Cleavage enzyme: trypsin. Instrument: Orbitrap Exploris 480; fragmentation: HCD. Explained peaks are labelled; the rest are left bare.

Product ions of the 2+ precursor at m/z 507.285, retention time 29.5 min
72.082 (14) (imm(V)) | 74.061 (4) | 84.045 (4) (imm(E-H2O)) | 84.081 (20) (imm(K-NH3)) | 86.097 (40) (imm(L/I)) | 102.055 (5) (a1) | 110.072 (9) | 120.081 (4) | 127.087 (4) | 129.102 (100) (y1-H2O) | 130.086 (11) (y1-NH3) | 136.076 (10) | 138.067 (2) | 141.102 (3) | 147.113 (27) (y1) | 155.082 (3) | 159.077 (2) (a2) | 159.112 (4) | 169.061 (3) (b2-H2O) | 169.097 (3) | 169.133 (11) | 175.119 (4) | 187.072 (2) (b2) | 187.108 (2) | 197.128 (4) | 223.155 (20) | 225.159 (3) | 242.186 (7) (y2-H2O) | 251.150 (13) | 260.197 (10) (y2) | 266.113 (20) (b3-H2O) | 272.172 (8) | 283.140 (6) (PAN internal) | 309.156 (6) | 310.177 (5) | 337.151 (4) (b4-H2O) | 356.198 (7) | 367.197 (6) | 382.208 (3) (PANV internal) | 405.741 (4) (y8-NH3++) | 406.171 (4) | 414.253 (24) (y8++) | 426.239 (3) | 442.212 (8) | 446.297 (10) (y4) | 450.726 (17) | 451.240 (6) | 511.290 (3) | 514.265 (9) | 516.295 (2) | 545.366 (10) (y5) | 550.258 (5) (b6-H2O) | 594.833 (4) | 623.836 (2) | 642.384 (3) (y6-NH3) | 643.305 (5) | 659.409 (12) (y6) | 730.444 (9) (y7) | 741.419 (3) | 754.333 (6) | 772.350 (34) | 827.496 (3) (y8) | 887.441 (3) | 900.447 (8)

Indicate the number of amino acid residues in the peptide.
Number of residues: 10.

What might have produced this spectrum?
{"EGPANVSVIK": "very strong"}

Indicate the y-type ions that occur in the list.
y1, y2, y4, y5, y6, y7 and y8.

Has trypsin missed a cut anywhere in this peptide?
Missed cleavages: none.

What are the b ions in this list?
b2.